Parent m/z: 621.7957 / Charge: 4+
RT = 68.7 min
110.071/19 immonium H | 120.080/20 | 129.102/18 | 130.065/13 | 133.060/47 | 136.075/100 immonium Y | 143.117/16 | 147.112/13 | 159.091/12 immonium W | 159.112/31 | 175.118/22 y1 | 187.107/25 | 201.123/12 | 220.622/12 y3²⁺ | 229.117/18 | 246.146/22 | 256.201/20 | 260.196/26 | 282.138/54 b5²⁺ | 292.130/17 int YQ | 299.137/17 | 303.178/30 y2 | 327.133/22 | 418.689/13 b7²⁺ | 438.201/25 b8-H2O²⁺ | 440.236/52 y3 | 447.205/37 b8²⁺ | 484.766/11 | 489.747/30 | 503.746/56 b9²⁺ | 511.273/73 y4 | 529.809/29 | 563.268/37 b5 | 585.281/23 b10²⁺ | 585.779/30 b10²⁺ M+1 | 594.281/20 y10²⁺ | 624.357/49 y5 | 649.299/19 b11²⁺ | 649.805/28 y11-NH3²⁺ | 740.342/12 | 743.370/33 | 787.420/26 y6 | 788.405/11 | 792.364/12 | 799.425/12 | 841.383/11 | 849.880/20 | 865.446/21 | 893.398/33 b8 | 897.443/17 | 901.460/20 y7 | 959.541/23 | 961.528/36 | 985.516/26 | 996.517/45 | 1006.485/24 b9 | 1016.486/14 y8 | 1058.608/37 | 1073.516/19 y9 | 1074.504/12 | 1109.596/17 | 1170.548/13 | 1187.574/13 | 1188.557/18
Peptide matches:
1. HRGPDWSGLYQNGDNYLAHQR (prob. 99%)
Modified residues: none
Chemical formula: C108H154N36O33
Monoisotopic mass: 2483.1479 Da
Mass error: +2.3 ppm
Backbone bonds with an ion: 15 of 20
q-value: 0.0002
Precursor neutral mass: 2483.154 Da
Stretches of unproven order: H1-D5, W6-S7

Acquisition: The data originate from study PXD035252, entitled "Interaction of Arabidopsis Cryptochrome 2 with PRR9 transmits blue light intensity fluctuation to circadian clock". The specimen is from Arabidopsis thaliana. Two-week-old PRR9:PRR9-GFP seedlings, 5 h blue light; GFP-Trap immunoprecipitation, on-bead trypsin digestion; 20 cm EASY-Spray C18 nanoLC, 75 min gradient; Orbitrap Fusion Lumos DDA with HCD; Proteome Discoverer 2.4 with phosphorylation as variable modification. Digested with trypsin. For these measurements the instrument was Orbitrap Fusion Lumos and fragmentation was done by HCD.